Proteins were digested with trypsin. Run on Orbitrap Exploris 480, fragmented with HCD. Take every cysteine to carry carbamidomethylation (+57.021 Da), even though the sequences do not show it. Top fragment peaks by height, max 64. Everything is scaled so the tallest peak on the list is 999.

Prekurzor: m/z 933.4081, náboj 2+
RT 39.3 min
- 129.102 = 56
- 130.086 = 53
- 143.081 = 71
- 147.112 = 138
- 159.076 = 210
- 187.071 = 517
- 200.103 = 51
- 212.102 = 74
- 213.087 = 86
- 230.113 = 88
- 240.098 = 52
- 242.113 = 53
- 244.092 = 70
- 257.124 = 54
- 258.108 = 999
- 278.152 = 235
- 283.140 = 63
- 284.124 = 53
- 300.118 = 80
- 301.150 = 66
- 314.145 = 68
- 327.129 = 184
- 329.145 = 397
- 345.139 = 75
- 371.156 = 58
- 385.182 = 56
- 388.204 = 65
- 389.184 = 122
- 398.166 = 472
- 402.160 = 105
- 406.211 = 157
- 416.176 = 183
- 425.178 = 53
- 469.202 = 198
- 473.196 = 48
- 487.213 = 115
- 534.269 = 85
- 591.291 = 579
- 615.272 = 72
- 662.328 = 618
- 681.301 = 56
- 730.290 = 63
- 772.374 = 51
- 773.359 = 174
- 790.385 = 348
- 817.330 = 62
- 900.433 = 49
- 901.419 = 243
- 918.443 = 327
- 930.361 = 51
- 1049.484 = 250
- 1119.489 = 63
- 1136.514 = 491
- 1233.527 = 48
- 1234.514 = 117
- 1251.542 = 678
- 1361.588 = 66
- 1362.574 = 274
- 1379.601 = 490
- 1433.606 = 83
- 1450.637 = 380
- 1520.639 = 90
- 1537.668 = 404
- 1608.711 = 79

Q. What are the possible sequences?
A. DAAASAQDSMQQAGQQMK
Confidence: almost certain, 99%

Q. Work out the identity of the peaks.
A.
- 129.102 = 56 [y_1-H2O]
- 130.086 = 53 [y_1-NH3]
- 143.081 = 71 [int(AA)]
- 147.112 = 138 [y_1]
- 159.076 = 210 [a_2]
- 187.071 = 517 [b_2]
- 200.103 = 51 [int(AQ)]
- 212.102 = 74 [unknown]
- 213.087 = 86 [unknown]
- 230.113 = 88 [a_3]
- 240.098 = 52 [b_3-H2O]
- 242.113 = 53 [unknown]
- 244.092 = 70 [int(QD)]
- 257.124 = 54 [int(QQ)]
- 258.108 = 999 [b_3]
- 278.152 = 235 [y_2]
- 283.140 = 63 [unknown]
- 284.124 = 53 [unknown]
- 300.118 = 80 [unknown]
- 301.150 = 66 [a_4]
- 314.145 = 68 [int(GQQ)]
- 327.129 = 184 [unknown]
- 329.145 = 397 [b_4]
- 345.139 = 75 [unknown]
- 371.156 = 58 [unknown]
- 385.182 = 56 [int(QQAG)]
- 388.204 = 65 [unknown]
- 389.184 = 122 [y_3-NH3]
- 398.166 = 472 [b_5-H2O]
- 402.160 = 105 [int(SAQD)]
- 406.211 = 157 [y_3]
- 416.176 = 183 [b_5]
- 425.178 = 53 [unknown]
- 469.202 = 198 [b_6-H2O]
- 473.196 = 48 [unknown]
- 487.213 = 115 [b_6]
- 534.269 = 85 [y_4]
- 591.291 = 579 [y_5]
- 615.272 = 72 [b_7]
- 662.328 = 618 [y_6]
- 681.301 = 56 [y_12-H2O^2+]
- 730.290 = 63 [unknown]
- 772.374 = 51 [unknown]
- 773.359 = 174 [y_7-NH3]
- 790.385 = 348 [y_7]
- 817.330 = 62 [b_9]
- 900.433 = 49 [unknown]
- 901.419 = 243 [y_8-NH3]
- 918.443 = 327 [y_8]
- 930.361 = 51 [b_10-H2O]
- 1049.484 = 250 [y_9]
- 1119.489 = 63 [y_10-NH3]
- 1136.514 = 491 [y_10]
- 1233.527 = 48 [y_11-H2O]
- 1234.514 = 117 [y_11-NH3]
- 1251.542 = 678 [y_11]
- 1361.588 = 66 [y_12-H2O]
- 1362.574 = 274 [y_12-NH3]
- 1379.601 = 490 [y_12]
- 1433.606 = 83 [y_13-NH3]
- 1450.637 = 380 [y_13]
- 1520.639 = 90 [y_14-NH3]
- 1537.668 = 404 [y_14]
- 1608.711 = 79 [y_15]

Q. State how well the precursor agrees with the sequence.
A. Error -1.5 ppm vs. calculated m/z 933.4095.

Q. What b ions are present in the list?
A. b2, b3, b4, b5, b6, b7 and b9.

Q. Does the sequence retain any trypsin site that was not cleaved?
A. No site was missed.

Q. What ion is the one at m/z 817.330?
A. m/z 817.330, ion b_9, the first 9 residues (DAAASAQDS), charge 1+.